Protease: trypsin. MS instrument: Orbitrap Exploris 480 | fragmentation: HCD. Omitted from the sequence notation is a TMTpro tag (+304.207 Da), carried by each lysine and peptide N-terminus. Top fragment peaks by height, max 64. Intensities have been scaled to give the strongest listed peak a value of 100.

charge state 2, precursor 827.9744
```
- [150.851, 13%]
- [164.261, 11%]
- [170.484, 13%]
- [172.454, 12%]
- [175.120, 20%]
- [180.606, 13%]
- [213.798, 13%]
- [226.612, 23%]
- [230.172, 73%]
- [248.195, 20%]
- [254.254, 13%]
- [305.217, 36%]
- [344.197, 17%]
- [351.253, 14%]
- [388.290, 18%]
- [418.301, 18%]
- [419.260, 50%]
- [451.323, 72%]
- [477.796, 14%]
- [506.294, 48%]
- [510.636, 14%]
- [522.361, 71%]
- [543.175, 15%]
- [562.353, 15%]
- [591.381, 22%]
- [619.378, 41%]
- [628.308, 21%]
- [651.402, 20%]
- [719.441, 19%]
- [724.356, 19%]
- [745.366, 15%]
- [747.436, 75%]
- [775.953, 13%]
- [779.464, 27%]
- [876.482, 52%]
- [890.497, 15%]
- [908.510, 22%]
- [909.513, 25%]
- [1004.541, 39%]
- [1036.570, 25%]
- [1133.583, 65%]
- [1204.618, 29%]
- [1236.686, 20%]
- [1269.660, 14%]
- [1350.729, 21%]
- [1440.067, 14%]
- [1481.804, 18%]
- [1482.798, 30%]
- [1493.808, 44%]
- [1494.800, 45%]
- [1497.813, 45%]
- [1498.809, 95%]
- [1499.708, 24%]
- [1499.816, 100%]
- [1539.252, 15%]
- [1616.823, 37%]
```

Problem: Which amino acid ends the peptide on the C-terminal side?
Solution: K, that is, lysine.

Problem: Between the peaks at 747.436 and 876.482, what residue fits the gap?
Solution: The distance between the peaks is 129.046, which fits the residue mass of glutamate (E), 129.043.

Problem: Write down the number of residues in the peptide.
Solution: Its length is 9 residues.

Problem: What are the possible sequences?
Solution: NSLQEQEAK
Estimated probability: 0.99

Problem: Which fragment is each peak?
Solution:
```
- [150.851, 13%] [unknown]
- [164.261, 11%] [unknown]
- [170.484, 13%] [unknown]
- [172.454, 12%] [unknown]
- [175.120, 20%] [unknown]
- [180.606, 13%] [unknown]
- [213.798, 13%] [unknown]
- [226.612, 23%] [unknown]
- [230.172, 73%] [unknown]
- [248.195, 20%] [unknown]
- [254.254, 13%] [unknown]
- [305.217, 36%] [cleaved tag]
- [344.197, 17%] [unknown]
- [351.253, 14%] [unknown]
- [388.290, 18%] [unknown]
- [418.301, 18%] [unknown]
- [419.260, 50%] [b1+]
- [451.323, 72%] [y1+]
- [477.796, 14%] [unknown]
- [506.294, 48%] [b2+]
- [510.636, 14%] [unknown]
- [522.361, 71%] [y2+]
- [543.175, 15%] [unknown]
- [562.353, 15%] [unknown]
- [591.381, 22%] [a3+]
- [619.378, 41%] [b3+]
- [628.308, 21%] [unknown]
- [651.402, 20%] [y3+]
- [719.441, 19%] [a4+]
- [724.356, 19%] [unknown]
- [745.366, 15%] [unknown]
- [747.436, 75%] [b4+]
- [775.953, 13%] [unknown]
- [779.464, 27%] [y4+]
- [876.482, 52%] [b5+]
- [890.497, 15%] [y5-H2O+]
- [908.510, 22%] [y5+]
- [909.513, 25%] [y5+ isotope]
- [1004.541, 39%] [b6+]
- [1036.570, 25%] [y6+]
- [1133.583, 65%] [b7+]
- [1204.618, 29%] [b8+]
- [1236.686, 20%] [y8+]
- [1269.660, 14%] [unknown]
- [1350.729, 21%] [unknown]
- [1440.067, 14%] [unknown]
- [1481.804, 18%] [unknown]
- [1482.798, 30%] [unknown]
- [1493.808, 44%] [unknown]
- [1494.800, 45%] [unknown]
- [1497.813, 45%] [unknown]
- [1498.809, 95%] [unknown]
- [1499.708, 24%] [unknown]
- [1499.816, 100%] [unknown]
- [1539.252, 15%] [unknown]
- [1616.823, 37%] [unknown]
```

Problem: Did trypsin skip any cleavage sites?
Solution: None present.

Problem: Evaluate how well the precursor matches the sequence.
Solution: By calculation the m/z is 827.9664, which means an error of +9.6 ppm.